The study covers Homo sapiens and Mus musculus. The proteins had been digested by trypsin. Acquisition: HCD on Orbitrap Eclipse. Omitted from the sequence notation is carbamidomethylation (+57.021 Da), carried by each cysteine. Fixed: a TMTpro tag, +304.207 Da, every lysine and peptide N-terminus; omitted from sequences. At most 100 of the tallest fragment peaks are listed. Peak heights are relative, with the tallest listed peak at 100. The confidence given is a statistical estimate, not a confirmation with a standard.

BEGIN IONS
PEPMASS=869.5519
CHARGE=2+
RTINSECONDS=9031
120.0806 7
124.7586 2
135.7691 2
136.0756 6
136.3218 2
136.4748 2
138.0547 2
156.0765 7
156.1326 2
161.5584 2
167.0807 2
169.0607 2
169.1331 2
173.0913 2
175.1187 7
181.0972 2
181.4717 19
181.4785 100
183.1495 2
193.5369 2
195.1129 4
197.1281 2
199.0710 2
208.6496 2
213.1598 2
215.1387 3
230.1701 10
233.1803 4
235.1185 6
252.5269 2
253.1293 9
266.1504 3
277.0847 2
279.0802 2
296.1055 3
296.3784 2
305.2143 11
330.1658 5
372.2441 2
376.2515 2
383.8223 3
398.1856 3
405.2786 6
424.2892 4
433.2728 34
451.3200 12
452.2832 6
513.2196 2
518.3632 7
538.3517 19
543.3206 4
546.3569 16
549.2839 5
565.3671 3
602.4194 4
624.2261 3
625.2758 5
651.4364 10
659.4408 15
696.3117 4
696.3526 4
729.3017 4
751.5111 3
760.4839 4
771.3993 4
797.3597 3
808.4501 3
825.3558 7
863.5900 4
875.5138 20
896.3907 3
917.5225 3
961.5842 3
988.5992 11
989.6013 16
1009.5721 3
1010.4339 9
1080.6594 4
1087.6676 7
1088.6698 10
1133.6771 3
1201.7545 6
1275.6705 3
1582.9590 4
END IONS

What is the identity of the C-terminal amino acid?
K (lysine).

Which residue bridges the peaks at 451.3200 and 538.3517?
The separation is 87.0317, consistent with serine (S) at residue mass 87.0320.

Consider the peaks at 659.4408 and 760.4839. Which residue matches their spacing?
gap=101.0431; residue=threonine (T); residue mass=101.0477

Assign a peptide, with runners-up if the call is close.
QLITDLVISK
Chance of being right: 0.99

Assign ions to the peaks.
whole tag = 305.2143 | internal-ITD = 330.1658 | a1 = 405.2786 | b1 = 433.2728 | y1 = 451.3200 | a2 = 518.3632 | y2 = 538.3517 | b2 = 546.3569 | y3 = 651.4364 | b3 = 659.4408 | b4 = 760.4839 | y5 = 863.5900 | b5 = 875.5138 | y6-NH3 = 961.5842 | b6 = 988.5992 | b7 = 1087.6676

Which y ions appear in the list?
y1, y2, y3 and y5.

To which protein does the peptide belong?
Synapsin-2 (Syn2, Q64332, Mus musculus), residues 405 to 414.